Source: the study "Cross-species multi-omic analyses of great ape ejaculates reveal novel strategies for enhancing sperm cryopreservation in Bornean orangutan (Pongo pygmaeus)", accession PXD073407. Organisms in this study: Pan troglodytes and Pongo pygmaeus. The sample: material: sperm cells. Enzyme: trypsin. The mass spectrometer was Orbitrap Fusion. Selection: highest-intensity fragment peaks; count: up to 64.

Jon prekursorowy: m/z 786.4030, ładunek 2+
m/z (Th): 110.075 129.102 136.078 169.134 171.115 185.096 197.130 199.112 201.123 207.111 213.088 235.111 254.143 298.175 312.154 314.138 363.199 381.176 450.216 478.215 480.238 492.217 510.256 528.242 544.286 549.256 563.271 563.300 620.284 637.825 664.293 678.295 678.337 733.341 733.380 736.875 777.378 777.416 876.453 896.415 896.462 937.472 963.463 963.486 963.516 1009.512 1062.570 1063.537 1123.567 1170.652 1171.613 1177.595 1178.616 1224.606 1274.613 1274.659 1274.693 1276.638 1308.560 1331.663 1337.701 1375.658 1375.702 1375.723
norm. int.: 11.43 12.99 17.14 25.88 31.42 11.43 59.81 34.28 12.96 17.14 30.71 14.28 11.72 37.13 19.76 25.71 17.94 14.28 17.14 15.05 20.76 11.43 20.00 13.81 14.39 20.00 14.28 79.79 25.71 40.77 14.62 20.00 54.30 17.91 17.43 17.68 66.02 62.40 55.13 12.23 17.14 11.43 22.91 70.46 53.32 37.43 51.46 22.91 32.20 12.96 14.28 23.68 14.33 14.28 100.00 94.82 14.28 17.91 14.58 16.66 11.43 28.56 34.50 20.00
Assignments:
mz,ion
1274.659,y11
563.300,y4
963.486,y8
777.378,y6
777.416,p-H2O 2+
197.130,b2
876.453,y7
678.337,y5
1062.570,y9
637.825,y11 2+
1009.512,b10
298.175,b3
1375.702,y12
213.088,int(PD)
169.134,a2
314.138,int(TPD)
1177.595,y10
510.256,b5
312.154,int(PDV)
736.875,y13 2+
450.216,y3
Possible peptides:
1. VPTPDVSVVDLTC[Carbamidomethyl]R[Methyl] - 85%
2. anything else - 15%
Elemental formula: C67H114N18O23S
Precursor error: -7.0 ppm
Backbone bonds with an ion: 11 of 13
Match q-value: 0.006
Order not shown by the fragments: T12-R14